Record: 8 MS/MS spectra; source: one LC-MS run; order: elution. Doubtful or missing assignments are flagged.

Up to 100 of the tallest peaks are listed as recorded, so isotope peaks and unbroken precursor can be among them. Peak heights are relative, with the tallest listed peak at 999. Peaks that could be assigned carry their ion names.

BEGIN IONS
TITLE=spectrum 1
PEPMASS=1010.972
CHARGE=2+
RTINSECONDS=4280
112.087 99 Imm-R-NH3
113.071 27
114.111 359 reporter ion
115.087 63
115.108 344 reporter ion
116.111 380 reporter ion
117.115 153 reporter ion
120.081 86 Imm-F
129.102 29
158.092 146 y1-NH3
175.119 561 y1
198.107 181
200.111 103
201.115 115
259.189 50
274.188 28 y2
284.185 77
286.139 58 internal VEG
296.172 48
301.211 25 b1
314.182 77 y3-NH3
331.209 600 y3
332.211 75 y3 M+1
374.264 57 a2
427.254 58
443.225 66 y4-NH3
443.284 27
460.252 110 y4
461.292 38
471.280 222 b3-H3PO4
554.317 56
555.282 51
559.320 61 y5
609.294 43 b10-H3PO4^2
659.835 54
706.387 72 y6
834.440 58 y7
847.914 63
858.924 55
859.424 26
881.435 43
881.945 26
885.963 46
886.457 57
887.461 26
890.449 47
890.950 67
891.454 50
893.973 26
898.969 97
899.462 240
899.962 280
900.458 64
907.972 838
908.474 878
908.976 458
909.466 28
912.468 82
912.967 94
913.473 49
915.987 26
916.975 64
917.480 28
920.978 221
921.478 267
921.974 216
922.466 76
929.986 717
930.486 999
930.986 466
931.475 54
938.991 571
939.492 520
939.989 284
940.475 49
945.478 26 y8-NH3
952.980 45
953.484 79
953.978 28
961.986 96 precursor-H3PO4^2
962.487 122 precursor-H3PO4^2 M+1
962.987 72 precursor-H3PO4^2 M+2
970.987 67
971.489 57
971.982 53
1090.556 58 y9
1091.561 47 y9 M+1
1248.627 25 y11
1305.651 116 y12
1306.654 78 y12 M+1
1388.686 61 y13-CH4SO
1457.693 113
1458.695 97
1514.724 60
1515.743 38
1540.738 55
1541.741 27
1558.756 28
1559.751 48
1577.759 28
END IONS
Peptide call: [iTRAQ4plex]-RTS[Phospho]M[Oxidation]GGTQQQFVEGVR
Confidence in the match: 80%
Runners-up: [iTRAQ4plex]-RT[Phospho]SM[Oxidation]GGTQQQFVEGVR, 20%
From protein: Catenin beta-1 (Ctnnb1, Q02248)
Species: Mus musculus

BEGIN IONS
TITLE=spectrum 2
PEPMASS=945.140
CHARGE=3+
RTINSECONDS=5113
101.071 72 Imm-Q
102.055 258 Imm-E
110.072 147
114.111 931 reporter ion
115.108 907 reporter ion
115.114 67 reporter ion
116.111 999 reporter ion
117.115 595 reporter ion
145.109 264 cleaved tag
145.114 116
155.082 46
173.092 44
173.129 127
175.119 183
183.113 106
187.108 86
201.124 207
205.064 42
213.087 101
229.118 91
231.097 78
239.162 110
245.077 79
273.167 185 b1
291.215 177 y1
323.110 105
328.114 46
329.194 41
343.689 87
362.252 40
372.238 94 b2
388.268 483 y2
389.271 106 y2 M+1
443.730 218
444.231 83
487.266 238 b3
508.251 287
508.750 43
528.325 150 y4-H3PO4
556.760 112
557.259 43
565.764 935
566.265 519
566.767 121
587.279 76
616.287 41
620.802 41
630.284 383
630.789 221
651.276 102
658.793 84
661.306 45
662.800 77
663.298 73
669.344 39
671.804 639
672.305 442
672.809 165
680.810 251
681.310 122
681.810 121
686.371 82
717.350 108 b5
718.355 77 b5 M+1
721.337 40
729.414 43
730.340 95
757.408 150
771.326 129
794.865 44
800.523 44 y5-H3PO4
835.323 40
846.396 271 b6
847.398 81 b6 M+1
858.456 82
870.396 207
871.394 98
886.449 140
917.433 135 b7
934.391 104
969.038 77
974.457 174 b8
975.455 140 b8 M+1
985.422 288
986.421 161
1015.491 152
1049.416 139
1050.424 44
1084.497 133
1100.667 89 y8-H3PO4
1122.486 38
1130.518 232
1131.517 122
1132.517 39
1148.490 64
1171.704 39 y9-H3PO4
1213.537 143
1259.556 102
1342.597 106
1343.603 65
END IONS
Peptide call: [iTRAQ4plex]-QVDTEEAGM[Oxidation]VTAATASNVK[iTRAQ4plex]AS[Phospho]PK[iTRAQ4plex]
Confidence in the match: 99%
Runners-up: nothing close
Mods: an iTRAQ 4-plex tag on the N-terminus, oxidation on M9, an iTRAQ 4-plex tag on K19, phosphorylation on S21 and an iTRAQ 4-plex tag on K23
Elemental formula: C107[13C]9H198N30[15N]3O44PS
Explained intensity: 39%
From protein: PC4 and SFRS1-interacting protein (Psip1, Q99JF8)
Species: Mus musculus

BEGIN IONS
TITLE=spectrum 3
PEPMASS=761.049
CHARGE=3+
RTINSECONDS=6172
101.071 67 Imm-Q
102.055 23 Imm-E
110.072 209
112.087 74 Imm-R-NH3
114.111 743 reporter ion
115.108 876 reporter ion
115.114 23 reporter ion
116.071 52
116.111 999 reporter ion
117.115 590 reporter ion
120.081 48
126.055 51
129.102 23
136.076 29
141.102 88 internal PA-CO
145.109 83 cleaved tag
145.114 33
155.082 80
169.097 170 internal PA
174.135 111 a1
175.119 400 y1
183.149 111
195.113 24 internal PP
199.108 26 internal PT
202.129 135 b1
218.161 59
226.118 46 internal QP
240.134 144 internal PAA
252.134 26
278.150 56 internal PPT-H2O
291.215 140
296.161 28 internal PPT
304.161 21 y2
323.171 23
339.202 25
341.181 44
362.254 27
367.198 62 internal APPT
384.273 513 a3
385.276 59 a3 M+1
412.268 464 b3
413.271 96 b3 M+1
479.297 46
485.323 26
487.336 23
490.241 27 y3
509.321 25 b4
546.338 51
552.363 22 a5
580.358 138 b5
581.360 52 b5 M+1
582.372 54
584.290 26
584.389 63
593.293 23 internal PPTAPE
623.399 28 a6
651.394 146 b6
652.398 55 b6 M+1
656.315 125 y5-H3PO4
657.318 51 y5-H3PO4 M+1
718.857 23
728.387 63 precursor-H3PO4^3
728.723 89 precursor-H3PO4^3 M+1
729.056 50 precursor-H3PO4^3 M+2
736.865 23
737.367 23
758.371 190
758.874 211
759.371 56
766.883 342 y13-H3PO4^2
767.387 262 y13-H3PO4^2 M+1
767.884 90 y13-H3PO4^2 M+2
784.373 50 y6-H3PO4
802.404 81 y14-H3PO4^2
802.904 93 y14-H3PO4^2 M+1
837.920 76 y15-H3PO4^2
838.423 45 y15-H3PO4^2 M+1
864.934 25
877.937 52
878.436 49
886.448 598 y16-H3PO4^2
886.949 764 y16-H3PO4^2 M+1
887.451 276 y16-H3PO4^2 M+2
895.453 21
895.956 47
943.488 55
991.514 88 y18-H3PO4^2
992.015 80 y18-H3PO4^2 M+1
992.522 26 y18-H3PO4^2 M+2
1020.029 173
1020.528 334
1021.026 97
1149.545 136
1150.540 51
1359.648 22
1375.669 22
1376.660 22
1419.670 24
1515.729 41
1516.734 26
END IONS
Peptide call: [iTRAQ4plex]-GPLPAAPPTAPERQPS[Phospho]WER
Confidence in the match: 99%
Runners-up: nothing close
Mods: an iTRAQ 4-plex tag on the N-terminus and phosphorylation on S16
Elemental formula: C96[13C]3H154N28[15N]O31P
Explained intensity: 76%
From protein: Reticulon-4 (Rtn4, Q99P72)
Species: Mus musculus

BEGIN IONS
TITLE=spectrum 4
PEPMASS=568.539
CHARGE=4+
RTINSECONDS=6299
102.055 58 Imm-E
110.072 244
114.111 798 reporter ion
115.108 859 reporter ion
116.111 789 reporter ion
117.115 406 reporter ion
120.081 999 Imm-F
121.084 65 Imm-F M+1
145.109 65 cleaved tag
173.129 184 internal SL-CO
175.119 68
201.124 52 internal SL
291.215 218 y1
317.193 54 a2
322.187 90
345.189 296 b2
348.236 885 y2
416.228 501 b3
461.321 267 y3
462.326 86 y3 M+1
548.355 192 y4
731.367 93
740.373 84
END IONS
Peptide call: [iTRAQ4plex]-AEAPPLQREDS[Phospho]GTFSLGK[iTRAQ4plex]
Confidence in the match: 60%
Runners-up: [iTRAQ4plex]-AEAPPLQREDSGT[Phospho]FSLGK[iTRAQ4plex], 25%; something else, 15%
From protein: Interferon-inducible double-stranded RNA-dependent protein kinase activator A (Prkra, Q9WTX2)
Species: Mus musculus

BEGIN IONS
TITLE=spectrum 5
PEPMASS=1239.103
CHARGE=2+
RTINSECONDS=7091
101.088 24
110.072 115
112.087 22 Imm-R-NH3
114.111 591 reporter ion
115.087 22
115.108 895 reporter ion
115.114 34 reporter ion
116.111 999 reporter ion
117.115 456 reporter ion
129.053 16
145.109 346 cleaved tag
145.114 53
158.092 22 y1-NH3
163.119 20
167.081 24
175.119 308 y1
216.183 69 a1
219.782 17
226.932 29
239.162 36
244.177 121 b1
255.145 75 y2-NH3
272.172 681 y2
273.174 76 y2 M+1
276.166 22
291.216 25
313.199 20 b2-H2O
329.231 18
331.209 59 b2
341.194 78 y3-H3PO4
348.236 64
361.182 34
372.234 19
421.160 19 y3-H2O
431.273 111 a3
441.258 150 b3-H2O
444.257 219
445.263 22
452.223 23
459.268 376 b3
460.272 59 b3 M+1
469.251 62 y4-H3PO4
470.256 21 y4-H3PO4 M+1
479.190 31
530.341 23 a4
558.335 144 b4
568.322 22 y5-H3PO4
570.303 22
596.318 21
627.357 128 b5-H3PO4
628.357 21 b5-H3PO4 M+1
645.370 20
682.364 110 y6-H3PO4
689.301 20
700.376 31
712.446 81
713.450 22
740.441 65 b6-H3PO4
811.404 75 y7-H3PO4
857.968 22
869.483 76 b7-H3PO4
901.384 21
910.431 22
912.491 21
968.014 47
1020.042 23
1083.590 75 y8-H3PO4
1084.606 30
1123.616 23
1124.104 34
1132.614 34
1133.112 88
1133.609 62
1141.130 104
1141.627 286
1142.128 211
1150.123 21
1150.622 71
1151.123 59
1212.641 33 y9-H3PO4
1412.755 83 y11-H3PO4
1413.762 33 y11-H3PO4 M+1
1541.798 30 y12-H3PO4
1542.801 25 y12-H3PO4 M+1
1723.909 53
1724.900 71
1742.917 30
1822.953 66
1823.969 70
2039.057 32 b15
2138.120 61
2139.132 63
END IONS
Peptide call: [iTRAQ4plex]-VSQVS[Phospho]LESLEK[iTRAQ4plex]ENVQS[Phospho]PR
Confidence in the match: 99%
Runners-up: nothing close
Mods: an iTRAQ 4-plex tag on the N-terminus, phosphorylation on S5, an iTRAQ 4-plex tag on K11 and phosphorylation on S16
Elemental formula: C93[13C]6H171N27[15N]2O40P2
Explained intensity: 71%
From protein: Nestin (Nes, Q6P5H2)
Species: Mus musculus

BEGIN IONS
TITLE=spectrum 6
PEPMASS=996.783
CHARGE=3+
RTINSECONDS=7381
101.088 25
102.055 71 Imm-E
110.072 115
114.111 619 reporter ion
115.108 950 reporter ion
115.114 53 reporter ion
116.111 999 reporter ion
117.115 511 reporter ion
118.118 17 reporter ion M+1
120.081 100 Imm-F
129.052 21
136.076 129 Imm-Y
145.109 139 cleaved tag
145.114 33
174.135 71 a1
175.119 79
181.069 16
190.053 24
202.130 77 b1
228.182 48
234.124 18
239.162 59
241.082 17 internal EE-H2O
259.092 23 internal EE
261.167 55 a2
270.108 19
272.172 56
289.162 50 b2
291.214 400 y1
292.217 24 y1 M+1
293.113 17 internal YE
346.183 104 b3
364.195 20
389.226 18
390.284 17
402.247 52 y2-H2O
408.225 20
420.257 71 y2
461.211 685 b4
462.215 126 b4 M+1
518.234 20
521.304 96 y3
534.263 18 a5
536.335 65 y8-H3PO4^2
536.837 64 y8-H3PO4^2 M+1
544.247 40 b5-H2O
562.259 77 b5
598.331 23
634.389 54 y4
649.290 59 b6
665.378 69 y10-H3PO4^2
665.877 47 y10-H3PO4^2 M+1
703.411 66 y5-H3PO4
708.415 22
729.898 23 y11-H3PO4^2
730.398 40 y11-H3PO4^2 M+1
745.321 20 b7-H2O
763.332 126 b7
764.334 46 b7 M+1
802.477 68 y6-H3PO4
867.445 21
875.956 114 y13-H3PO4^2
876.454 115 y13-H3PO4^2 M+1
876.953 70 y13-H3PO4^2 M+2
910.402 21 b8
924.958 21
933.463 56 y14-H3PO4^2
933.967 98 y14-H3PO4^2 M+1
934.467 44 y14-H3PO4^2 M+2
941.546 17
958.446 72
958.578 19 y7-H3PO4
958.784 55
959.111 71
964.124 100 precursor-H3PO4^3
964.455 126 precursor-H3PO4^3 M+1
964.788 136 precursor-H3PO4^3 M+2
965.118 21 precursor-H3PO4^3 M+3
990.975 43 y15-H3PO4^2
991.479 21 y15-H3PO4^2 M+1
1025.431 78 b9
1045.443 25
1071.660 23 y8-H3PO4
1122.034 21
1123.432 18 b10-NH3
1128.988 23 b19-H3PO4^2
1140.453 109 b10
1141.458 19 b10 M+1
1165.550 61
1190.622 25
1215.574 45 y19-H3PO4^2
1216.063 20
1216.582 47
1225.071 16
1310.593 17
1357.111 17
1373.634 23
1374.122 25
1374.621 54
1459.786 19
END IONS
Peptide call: [iTRAQ4plex]-GSGDTSNFDDYEEEEIRVS[Phospho]ITEK[iTRAQ4plex]
Confidence in the match: 99%
Runners-up: nothing close
Mods: an iTRAQ 4-plex tag on the N-terminus, phosphorylation on S19 and an iTRAQ 4-plex tag on K23
Elemental formula: C117[13C]6H191N30[15N]2O52P
Explained intensity: 86%
From protein: cAMP-dependent protein kinase catalytic subunit beta (Prkacb, P68181)
Species: Mus musculus

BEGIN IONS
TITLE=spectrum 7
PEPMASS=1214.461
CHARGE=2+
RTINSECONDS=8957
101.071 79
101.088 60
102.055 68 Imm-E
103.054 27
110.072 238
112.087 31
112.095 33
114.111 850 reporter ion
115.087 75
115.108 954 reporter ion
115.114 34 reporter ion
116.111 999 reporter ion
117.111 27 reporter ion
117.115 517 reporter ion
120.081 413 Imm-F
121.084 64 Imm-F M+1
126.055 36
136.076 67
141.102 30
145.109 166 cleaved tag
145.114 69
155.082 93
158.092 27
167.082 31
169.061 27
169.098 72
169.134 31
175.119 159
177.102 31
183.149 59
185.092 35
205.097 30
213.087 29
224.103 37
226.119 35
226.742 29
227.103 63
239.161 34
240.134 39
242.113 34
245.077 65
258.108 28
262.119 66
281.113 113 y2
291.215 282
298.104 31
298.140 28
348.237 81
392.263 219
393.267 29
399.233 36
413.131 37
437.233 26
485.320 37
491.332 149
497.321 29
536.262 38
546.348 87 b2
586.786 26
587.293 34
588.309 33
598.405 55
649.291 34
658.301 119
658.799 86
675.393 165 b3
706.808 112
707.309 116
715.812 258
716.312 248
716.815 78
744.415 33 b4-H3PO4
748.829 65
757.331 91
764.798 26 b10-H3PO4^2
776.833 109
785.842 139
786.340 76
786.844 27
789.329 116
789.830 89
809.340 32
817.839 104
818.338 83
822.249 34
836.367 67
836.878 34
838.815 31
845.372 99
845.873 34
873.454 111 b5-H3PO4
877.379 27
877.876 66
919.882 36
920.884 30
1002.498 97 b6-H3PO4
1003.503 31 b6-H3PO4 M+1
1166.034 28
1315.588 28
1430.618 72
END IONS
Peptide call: [iTRAQ4plex]-K[iTRAQ4plex]EES[Phospho]EES[Phospho]EDDM[Oxidation]GFGLFD
Confidence in the match: 99%
Runners-up: nothing close
Mods: an iTRAQ 4-plex tag on the N-terminus, an iTRAQ 4-plex tag on K1, phosphorylation on S4, phosphorylation on S7 and oxidation on M11
Elemental formula: C90[13C]6H144N20[15N]2O45P2S
Explained intensity: 46%
From protein: Large ribosomal subunit protein P1 (Rplp1, P47955)
Species: Mus musculus

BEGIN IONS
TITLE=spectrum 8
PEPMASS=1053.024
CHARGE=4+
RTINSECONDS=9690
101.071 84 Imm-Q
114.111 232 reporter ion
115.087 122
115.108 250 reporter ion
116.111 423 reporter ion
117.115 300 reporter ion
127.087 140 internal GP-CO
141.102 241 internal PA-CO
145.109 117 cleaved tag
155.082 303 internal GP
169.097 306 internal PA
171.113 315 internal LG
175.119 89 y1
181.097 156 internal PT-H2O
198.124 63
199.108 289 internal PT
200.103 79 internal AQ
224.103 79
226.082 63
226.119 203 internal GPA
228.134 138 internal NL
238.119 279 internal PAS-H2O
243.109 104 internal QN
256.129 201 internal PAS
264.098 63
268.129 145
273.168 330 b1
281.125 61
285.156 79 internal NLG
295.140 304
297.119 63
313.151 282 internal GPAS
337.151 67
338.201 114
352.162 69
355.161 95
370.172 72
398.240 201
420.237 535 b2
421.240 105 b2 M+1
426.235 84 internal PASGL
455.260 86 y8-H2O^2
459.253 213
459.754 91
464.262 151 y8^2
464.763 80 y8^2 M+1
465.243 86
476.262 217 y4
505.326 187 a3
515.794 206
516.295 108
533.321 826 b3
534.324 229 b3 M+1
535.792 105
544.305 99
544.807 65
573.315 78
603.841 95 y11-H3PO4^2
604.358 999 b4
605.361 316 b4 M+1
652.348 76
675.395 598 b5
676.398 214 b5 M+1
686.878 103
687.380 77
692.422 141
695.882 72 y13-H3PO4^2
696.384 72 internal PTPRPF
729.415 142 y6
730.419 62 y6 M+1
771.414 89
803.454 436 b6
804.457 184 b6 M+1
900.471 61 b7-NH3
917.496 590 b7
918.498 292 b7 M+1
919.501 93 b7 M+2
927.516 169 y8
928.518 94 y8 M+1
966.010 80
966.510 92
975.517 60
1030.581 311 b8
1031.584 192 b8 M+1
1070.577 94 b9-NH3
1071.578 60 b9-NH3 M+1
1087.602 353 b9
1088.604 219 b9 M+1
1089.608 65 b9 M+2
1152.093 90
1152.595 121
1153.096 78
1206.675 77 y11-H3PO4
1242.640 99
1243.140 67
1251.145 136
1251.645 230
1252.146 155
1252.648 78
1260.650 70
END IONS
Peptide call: [iTRAQ4plex]-QFIAAQNLGPASGLPTPTSS[Phospho]PSSSSLPSPLS[Phospho]PTPRPFGR
Confidence in the match: 40%
Runners-up: [iTRAQ4plex]-QFIAAQNLGPASGLPT[Phospho]PTSSPSSSSLPSPLS[Phospho]PTPRPFGR, 15%; [iTRAQ4plex]-QFIAAQNLGPAS[Phospho]GLPTPTSSPSSSSLPSPLS[Phospho]PTPRPFGR, 15%; [iTRAQ4plex]-QFIAAQNLGPASGLPTPTS[Phospho]SPSSSSLPSPLS[Phospho]PTPRPFGR, 10%; something else, 20%

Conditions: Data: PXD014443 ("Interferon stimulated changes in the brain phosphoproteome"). This one is from Mus musculus. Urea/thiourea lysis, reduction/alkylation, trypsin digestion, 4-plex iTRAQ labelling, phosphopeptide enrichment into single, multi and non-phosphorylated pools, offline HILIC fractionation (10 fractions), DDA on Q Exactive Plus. Recorded for this sample: material: primary astrocytes; extract: singly phosphorylated peptides; fraction: 2. Cleavage enzyme: trypsin.